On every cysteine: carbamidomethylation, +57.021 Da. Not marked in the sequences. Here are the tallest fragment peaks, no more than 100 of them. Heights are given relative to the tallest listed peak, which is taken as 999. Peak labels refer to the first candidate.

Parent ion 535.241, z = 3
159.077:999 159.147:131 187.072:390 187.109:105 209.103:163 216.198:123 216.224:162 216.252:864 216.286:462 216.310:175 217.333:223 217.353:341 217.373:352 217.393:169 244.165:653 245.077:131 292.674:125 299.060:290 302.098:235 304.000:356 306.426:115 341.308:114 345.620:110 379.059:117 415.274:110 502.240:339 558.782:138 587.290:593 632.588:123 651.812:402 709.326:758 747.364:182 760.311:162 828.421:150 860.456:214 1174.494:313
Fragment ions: 244.165 y2 | 187.109 y3++ | 502.240 y8++ | 558.782 y9++ | 587.290 y10++ | 651.812 y11++ | 709.326 y12++ | 187.072 b2 | 302.098 b3 | 159.077 a2 | 245.077 int DE
Peptide call: DADEGLESREEEPK (99%)
Mods: none
Calculated monoisotopic mass: 1602.7009 Da
Intensity explained: 46%
Backbone bonds with an ion: 7 of 13
Protein: Calmegin (clgn, Q08BY9)
Location: 607-620
Neutral mass: 1602.701 Da
Order not shown by the fragments: D1-A2, E7-E11, P13-K14

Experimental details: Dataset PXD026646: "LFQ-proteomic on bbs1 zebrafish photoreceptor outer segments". organism=Danio rerio. Study of the role of Bbs1/BBSome in zebrafish photoreceptor outer segment protein composition. Outer segments were mechanically isolated and sucrose-gradient enriched from adult (5 month) zygotic bbs1 mutants and wild-type sibling controls (4 pooled samples each) and analysed by label-free quantitative proteomics. Protein cleavage by trypsin. Instrument used: Q Exactive HF. Fragmentation used: HCD.